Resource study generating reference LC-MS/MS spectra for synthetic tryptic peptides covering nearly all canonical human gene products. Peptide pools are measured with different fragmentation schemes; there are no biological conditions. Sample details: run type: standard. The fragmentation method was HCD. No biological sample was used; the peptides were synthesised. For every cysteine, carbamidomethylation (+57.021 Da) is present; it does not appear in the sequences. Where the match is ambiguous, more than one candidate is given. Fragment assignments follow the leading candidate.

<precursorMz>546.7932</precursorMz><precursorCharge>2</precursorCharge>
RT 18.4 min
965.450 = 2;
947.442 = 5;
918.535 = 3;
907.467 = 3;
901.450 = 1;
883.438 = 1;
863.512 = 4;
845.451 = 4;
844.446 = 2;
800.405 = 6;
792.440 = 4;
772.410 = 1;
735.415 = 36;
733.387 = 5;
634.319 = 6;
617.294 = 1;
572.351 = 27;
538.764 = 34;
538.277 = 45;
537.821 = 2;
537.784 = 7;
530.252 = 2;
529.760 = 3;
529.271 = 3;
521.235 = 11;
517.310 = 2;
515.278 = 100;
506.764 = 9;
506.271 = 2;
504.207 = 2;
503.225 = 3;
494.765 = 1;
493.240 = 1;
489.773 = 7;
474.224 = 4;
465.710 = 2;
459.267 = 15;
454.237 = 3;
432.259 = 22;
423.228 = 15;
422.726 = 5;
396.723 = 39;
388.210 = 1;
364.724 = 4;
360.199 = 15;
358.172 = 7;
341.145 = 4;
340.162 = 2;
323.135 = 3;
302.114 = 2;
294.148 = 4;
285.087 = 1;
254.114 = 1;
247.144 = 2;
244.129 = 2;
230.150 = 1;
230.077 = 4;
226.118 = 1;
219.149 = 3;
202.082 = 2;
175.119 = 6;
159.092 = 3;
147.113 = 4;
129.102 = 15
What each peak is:
ion	m/z
y1	175.119
y3	360.199
y4	459.267
y5	572.351
y6	735.415
y7	863.512
y7 2+	432.259
y8 2+	489.773
b2	230.077
b3	358.172
b4	521.235
b5	634.319
b6	733.387
b3-H2O	340.162
b3-NH3	341.145
b4-H2O	503.225
b4-NH3	504.207
b5-NH3	617.294
b8-NH3	901.450
a2	202.082
a4	493.240
prec-H2O 2+	537.784
prec-NH3 2+	538.277
int. DK	244.129
Leading candidate: NDKYLVGQR (confident, 99%)
Chemical formula: C47H77N15O15 | Precursor mass error: -0.5 ppm | Matched intensity: 44% | Cleavages seen: 7 of 8 | Measured neutral mass: 1091.572 Da